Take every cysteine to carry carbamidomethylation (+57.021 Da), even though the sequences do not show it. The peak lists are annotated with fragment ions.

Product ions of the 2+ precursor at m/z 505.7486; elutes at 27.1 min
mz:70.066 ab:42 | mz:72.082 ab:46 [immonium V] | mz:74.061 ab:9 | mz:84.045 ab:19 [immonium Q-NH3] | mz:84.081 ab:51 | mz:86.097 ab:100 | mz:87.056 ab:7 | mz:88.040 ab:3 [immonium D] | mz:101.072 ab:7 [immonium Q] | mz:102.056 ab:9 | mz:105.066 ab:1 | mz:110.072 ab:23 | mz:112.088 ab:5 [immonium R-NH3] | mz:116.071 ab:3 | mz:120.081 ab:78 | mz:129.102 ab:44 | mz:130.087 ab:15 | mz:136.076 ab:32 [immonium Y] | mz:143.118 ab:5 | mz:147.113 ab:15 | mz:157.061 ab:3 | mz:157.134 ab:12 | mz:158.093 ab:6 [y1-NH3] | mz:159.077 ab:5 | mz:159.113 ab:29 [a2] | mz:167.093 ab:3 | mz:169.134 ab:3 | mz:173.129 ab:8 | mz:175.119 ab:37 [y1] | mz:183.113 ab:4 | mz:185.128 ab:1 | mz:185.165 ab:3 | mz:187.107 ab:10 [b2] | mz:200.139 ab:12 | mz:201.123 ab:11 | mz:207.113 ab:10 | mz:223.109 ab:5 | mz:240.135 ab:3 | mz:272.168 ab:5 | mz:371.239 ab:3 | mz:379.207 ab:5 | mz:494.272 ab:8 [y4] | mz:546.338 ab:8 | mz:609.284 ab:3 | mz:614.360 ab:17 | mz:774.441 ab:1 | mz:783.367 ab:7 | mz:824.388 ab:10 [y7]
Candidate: SVSQDYGVR - 0.85
Modifications: none
Chemical formula: C42H67N13O16
Calculated mass: 1009.4829 Da
Explained intensity: 28%
Bonds covered: 3 of 8
Order taken from the database: S1-V2, S3-D5, Y6-V8

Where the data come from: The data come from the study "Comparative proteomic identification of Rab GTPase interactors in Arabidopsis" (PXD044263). The sample was sourced from Arabidopsis thaliana. Experimental condition: strain: Col-0; material: roots; treatment: naphthyl acetic acid; dose: 5 µM; time: 3 days after treatment (17 days growth); medium: 0.3x Murashige and Skoog, 1% sucrose, liquid; extract: anti-GFP co-immunoprecipitation of crosslinked microsomes. The proteins were cleaved with trypsin. Mass spectrometer used: Q Exactive.